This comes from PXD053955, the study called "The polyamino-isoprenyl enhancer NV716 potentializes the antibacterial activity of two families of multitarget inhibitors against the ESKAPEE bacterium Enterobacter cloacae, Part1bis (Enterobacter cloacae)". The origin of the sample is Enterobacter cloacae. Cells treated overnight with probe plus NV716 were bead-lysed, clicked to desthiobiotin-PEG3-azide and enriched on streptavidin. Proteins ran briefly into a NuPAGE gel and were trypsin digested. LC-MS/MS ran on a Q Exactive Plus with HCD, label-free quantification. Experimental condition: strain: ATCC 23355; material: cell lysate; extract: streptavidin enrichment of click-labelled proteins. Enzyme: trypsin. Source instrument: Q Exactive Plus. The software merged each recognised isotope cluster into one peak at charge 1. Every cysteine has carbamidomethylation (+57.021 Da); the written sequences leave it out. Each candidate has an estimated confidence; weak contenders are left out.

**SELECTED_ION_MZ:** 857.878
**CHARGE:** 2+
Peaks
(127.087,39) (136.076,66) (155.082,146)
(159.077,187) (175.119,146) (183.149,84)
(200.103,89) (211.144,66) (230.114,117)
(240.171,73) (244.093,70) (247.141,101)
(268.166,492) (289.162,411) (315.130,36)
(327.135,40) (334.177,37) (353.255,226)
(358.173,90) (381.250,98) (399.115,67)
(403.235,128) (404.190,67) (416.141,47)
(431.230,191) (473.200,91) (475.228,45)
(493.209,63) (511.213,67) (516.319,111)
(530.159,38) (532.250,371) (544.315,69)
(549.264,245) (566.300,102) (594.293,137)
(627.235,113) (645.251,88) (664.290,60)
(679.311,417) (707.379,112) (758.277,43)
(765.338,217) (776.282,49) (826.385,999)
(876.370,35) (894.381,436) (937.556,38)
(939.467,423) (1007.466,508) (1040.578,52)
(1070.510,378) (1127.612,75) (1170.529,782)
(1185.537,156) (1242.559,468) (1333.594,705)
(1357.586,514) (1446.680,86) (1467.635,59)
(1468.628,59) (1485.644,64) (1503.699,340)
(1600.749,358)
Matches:
* TGAQDGDMIFFGADNR, almost certain
Theoretical neutral mass: 1713.7417 Da; Share of listed intensity explained: 46%; Bonds covered: 14 of 15; Protein match: Aspartate--tRNA ligase (aspS, A0A7H8UFR6); Order taken from the database: T1-G2
Explained peaks:
m/z 175.119: y1
m/z 289.162: y2
m/z 404.190: y3
m/z 475.228: y4
m/z 532.250: y5
m/z 679.311: y6
m/z 826.385: y7
m/z 939.467: y8
m/z 1070.510: y9
m/z 1185.537: y10
m/z 1242.559: y11
m/z 1357.586: y12
m/z 1485.644: y13
m/z 159.077: b2
m/z 230.114: b3
m/z 358.173: b4
m/z 473.200: b5
m/z 645.251: b7
m/z 776.282: b8
m/z 1467.635: y13-H2O
m/z 1468.628: y13-NH3
m/z 627.235: b7-H2O
m/z 758.277: b8-H2O
m/z 200.103: AQ internal
m/z 244.093: QD internal
m/z 315.130: AQD internal
m/z 416.141: QDGD internal